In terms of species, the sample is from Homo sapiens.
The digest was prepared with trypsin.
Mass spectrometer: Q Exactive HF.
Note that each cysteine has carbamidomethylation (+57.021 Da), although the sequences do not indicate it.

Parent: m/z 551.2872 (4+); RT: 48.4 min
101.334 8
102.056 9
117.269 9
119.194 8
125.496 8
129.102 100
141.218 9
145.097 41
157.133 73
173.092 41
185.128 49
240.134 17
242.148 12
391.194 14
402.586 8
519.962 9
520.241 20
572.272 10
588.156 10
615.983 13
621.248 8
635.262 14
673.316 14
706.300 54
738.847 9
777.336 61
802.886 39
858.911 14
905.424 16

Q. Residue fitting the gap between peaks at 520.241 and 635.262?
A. For a gap of 115.021, the match is aspartate (D), with residue mass 115.027.

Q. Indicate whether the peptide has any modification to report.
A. No reportable modification.

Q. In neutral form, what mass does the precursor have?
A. Neutral mass: 2201.120 Da; formula: (m/z − 1.00728) × 4.

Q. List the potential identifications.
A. LATALQKLEEAEKAADESER
Certainty: 0.99

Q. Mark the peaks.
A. imm. E = 102.056; int AT-CO = 145.097; a2+ = 157.133; int AT = 173.092; b2+ = 185.128; int LQ = 242.148; y3+ = 391.194; y4+ = 520.241; y16+++ = 615.983; y5+ = 635.262; y6+ = 706.300; y13++ = 738.847; y7+ = 777.336; y14++ = 802.886; y8+ = 905.424

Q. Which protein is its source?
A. Tropomyosin beta chain (TPM2, P07951), residues 106 to 125 (shared; other genes: 3).

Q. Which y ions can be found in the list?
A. y3, y4, y5, y6, y7, y8, y13, y14 and y16.

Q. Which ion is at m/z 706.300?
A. The ion y6+ accounts for m/z 706.300: the last 6 residues (ADESER), charge 1+.